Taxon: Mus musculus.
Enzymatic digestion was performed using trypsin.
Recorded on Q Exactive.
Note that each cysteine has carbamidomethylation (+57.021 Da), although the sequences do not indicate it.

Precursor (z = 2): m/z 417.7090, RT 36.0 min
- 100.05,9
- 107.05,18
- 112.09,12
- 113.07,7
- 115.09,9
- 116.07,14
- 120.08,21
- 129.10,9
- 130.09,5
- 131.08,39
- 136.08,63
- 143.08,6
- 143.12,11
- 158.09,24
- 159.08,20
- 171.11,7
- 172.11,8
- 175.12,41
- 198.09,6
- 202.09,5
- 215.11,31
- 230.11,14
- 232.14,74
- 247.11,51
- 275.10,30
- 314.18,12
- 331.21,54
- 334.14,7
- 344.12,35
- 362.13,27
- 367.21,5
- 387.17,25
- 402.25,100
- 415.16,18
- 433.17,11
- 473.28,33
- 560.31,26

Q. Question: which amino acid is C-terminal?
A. Arginine, symbol R.

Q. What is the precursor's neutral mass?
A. Applying (m/z − 1.00728) × 2 yields 833.403 Da.

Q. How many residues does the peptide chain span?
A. Residue count: 8.

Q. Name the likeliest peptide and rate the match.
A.
1. [Gln->pyro-Glu]-QYSAAVGR	firm, 99%

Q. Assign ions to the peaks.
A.
402.25 → y4
232.14 → y2
136.08 → Y immonium
331.21 → y3
247.11 → a2
175.12 → y1
131.08 → int(SA-CO)
344.12 → b3-H2O
473.28 → y5
215.11 → y2-NH3
275.10 → b2
362.13 → b3
560.31 → y6
158.09 → y1-NH3
159.08 → int(SA)
415.16 → b4-H2O
230.11 → int(SAA)
314.18 → y3-NH3
112.09 → R-NH3 immonium
143.12 → int(AV-CO)
433.17 → b4
115.09 → int(AA-CO)
171.11 → int(AV)
334.14 → a3
143.08 → int(AA)

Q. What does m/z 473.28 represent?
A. You are looking at y5 at m/z 473.28, which corresponds to the last 5 residues (AAVGR), charge 1+.

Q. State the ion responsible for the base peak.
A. m/z 402.25 = y4; the last 4 residues (AVGR), charge 1+.

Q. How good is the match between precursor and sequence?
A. The deviation from the calculated m/z of 417.7089 is +0.3 ppm.

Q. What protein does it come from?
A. Inter alpha-trypsin inhibitor, heavy chain 4 (Itih4, A6X935), residues 104 to 111.